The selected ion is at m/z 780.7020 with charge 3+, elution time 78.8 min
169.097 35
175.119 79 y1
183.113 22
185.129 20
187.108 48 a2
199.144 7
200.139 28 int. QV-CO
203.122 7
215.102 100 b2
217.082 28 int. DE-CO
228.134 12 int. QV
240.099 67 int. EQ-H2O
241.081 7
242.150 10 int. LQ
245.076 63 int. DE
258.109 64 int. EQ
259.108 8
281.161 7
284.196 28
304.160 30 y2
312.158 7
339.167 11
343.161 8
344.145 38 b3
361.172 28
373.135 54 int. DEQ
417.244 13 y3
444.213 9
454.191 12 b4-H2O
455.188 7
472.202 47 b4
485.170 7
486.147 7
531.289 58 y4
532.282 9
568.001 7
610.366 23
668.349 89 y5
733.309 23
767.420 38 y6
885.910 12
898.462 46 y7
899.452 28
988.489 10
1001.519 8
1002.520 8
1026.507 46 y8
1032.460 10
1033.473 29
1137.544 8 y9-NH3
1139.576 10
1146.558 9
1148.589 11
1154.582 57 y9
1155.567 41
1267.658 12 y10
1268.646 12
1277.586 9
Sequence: VDEQVSGNDELQQMVHNLER, 0.99
PTMs: none
Chemical formula: C95H154N30O37S
Monoisotopic mass: 2339.0812 Da
Bonds covered: 13 of 19
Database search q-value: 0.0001
Measured neutral mass: 2339.084 Da

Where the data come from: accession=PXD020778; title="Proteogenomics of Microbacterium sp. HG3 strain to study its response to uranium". organism=Microbacterium sp. Experimental condition: strain: HG3. Proteins were cut into peptides with trypsin. MS/MS acquired on Q Exactive HF.